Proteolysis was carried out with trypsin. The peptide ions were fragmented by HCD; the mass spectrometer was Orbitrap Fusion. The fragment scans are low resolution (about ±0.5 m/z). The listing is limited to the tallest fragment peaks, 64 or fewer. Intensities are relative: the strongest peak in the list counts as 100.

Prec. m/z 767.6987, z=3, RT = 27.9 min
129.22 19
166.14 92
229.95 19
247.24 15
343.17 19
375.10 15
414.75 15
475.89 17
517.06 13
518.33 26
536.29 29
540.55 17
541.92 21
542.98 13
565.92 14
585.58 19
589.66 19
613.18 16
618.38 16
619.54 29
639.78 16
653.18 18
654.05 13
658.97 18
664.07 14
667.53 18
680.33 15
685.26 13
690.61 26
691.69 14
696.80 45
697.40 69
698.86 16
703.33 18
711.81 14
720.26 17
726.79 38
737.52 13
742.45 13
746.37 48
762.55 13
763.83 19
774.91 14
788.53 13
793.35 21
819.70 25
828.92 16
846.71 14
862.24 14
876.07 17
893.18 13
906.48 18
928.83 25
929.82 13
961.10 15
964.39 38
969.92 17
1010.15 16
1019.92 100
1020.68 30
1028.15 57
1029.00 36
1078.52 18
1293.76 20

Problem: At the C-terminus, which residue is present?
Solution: R (arginine).

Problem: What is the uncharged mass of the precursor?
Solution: A neutral mass of 2300.074 Da follows from (m/z − 1.00728) × 3.

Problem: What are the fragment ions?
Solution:
y5 518.33
y6 619.54
y7 690.61
y8 819.70
y9 906.48
y13 1293.76
y14++ 711.81
y15++ 793.35
y18++ 928.83
y19++ 964.39
y20++ 1028.15
b2 247.24
y7 isotope 691.69

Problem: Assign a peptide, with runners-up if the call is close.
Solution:
1. VM(ox)QAAEAYKSQATSEATGQASR	99%

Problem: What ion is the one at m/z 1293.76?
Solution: m/z 1293.76 = y13; the last 13 residues (SQATSEATGQASR), charge 1+.